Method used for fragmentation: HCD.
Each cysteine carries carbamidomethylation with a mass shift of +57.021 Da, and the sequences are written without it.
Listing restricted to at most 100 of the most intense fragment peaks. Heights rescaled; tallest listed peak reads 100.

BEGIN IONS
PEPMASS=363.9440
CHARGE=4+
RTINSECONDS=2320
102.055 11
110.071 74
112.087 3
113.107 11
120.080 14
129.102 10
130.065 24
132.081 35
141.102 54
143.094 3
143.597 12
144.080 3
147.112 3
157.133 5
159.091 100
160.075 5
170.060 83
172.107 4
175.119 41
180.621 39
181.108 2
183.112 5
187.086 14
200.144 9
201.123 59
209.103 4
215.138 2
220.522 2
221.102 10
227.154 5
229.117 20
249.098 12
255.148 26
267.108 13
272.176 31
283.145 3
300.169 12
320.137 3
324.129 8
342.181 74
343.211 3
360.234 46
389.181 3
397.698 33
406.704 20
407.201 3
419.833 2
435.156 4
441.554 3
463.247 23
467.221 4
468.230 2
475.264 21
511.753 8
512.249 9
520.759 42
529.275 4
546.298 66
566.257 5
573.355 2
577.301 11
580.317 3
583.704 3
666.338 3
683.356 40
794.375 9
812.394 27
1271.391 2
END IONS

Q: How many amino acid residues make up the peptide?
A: Residues: 12.

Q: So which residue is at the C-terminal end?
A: That is arginine (R).

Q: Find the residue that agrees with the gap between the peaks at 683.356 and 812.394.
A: The gap amounts to 129.038; the matching residue is glutamate (E) at residue mass 129.043.

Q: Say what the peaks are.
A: 175.119 y1; 360.234 y3; 180.621 y3++; 475.264 y4; 159.091 y4+++; 546.298 y5; 683.356 y6; 342.181 y6++; 812.394 y7; 406.704 y7++; 463.247 y8++; 520.759 y9++; 577.301 y10++; 300.169 b2; 143.597 y2-NH3++; 343.211 y3-NH3; 172.107 y3-NH3++; 529.275 y5-NH3; 666.338 y6-NH3; 397.698 y7-H2O++; 511.753 y9-H2O++; 512.249 y9-NH3++; 272.176 a2; 181.108 internal HA-CO; 201.123 internal LD-CO; 209.103 internal HA; 229.117 internal LD; 249.098 internal EH-H2O; 267.108 internal EH; 324.129 internal HAD; 102.055 immonium E; 110.071 immonium H; 112.087 immonium R-NH3

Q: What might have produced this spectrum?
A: IWLDIEHADGKR
Certainty: confident, 98%

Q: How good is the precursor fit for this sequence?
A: Expected m/z 363.9453; deviation -3.6 ppm.

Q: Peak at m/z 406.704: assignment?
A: m/z: 406.704 | Ion: y7++ | Description: the last 7 residues (EHADGKR), charge 2+

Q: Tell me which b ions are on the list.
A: b2.